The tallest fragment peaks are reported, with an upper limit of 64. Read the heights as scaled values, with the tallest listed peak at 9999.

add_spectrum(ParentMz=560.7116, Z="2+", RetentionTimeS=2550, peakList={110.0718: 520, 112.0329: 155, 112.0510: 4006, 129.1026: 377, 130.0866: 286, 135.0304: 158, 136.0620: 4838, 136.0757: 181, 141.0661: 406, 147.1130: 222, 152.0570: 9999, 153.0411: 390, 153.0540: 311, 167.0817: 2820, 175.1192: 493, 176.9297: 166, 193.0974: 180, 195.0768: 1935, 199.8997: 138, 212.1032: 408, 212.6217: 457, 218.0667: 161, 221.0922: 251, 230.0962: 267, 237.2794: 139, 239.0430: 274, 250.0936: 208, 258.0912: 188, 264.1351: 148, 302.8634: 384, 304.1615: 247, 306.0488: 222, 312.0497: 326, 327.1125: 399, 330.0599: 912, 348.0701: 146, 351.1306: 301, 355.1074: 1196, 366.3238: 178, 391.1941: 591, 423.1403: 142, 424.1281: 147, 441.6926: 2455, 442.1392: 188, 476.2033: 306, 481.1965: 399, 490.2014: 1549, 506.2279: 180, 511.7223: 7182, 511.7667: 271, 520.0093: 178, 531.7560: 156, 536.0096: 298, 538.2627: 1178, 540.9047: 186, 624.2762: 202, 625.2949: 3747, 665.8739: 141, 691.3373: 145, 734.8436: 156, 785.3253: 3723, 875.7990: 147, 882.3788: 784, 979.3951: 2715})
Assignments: 511.7223 = precursor-H3PO4++ | 625.2949 = y5+ | 785.3253 = y6+ | 441.6926 = y7++ | 538.2627 = y4+ | 882.3788 = y7+ | 391.1941 = y3+ | 175.1192 = y1+ | 141.0661 = b2-H3PO4+ | 476.2033 = y8-H3PO4++ | 239.0430 = b2+ | 304.1615 = y2+
Proposed peptides:
1) AS(ph)PC(cam)SFSER: 99%
Modified residues: phosphorylation on S2 and carbamidomethylation on C4; Chemical formula: C42H66N13O19PS; Precursor error: +2.7 ppm; Matched intensity: 35%; Bonds covered: 7 of 8; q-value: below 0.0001; Species: Homo sapiens

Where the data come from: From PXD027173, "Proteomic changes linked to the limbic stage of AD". The sample is from Homo sapiens. Conditions of this sample: material: brain tissue, entorhinal cortex; clinical group: Alzheimer's disease (Braak stage III-IV); extract: Fe(III)-IMAC phosphopeptide enrichment. Cleaved with trypsin. Run on Q Exactive HF, fragmented with HCD.